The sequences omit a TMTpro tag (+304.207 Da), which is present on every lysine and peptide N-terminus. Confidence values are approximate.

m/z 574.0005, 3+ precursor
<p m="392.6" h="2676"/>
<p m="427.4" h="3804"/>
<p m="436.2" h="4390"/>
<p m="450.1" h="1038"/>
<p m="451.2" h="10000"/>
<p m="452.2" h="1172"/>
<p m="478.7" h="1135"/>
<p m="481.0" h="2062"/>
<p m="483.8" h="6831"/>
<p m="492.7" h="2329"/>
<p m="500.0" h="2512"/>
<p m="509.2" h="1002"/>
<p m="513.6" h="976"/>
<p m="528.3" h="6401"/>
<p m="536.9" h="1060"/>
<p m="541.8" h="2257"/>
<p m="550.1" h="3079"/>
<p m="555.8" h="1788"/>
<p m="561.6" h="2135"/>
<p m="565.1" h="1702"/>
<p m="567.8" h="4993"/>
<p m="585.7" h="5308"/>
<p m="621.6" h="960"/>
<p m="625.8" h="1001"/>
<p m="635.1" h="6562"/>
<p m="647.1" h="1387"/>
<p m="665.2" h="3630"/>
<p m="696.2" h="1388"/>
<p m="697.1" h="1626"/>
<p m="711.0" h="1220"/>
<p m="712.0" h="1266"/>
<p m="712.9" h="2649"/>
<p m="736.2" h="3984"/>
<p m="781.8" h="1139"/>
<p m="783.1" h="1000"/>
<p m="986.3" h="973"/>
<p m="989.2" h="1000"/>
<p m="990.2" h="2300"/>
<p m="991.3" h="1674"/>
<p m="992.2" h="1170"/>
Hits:
- NIDHSIADVK 0.99
Modifications: only the fixed ones; Formula: C63[13C]14H128N16[15N]4O23; Mass error: -0.9 ppm; Cleavages seen: 7 of 9; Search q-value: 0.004; Cleavage: one end was not made by the enzyme; Residues the ladder does not order: N1-D3
Fragment assignments: 392.6 [b4^2] | 436.2 [b5^2] | 451.2 [y1] | 452.2 [y1 isotope] | 483.8 [b6-H2O^2] | 492.7 [b6^2] | 528.3 [b7^2] | 536.9 [y7^2] | 550.1 [y2] | 567.8 [p-H2O^3] | 585.7 [b8^2] | 635.1 [b9^2] | 647.1 [b3] | 665.2 [y3] | 736.2 [y4]

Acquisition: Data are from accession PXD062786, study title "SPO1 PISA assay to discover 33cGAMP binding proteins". Source species: Bacillus phage SPO1. Protease used: trypsin. Recorded with CID fragmentation (instrument: Orbitrap Eclipse). MS2 resolution: low (0.5 m/z tolerance).